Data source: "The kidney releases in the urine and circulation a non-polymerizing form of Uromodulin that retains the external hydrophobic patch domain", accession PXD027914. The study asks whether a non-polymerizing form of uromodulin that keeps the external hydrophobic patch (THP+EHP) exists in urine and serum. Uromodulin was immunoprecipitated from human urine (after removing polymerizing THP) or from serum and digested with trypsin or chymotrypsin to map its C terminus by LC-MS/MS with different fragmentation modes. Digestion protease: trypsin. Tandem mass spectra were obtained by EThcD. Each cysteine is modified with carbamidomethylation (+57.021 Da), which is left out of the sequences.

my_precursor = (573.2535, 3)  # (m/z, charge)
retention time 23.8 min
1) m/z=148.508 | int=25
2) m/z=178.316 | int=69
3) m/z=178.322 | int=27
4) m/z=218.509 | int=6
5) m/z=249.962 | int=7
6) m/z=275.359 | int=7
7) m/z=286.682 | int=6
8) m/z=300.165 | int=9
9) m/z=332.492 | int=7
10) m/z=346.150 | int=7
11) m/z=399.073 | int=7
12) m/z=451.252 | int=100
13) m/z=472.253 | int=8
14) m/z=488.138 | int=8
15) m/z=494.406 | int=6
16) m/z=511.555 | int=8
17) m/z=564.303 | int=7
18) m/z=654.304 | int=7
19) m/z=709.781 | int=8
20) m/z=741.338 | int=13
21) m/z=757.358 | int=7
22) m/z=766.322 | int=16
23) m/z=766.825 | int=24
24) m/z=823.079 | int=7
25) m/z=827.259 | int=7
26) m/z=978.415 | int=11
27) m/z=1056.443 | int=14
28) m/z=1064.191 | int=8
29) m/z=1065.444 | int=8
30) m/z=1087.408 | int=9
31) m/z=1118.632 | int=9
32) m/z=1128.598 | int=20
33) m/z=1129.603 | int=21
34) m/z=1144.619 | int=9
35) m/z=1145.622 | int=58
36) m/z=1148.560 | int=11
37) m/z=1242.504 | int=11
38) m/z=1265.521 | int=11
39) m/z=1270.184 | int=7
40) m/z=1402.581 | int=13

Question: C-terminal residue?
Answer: Arginine, written R.

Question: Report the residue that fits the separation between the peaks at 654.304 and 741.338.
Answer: Difference 87.034, in line with serine (S) (residue mass 87.032).

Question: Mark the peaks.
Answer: {"z6": 654.304, "y13++": 709.781, "z7": 741.338, "y7": 757.358, "y14++": 766.322, "y14++ M+1": 766.825, "c9": 978.415, "z10": 1056.443, "c10": 1065.444, "z12": 1242.504, "c12": 1265.521, "c13": 1402.581}

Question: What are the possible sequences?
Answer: SVLCADEGESAEHSAR
Conf.: 99%

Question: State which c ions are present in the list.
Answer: c9, c10, c12 and c13.

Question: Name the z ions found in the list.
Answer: z6, z7, z10 and z12.

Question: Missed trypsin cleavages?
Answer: No site was missed.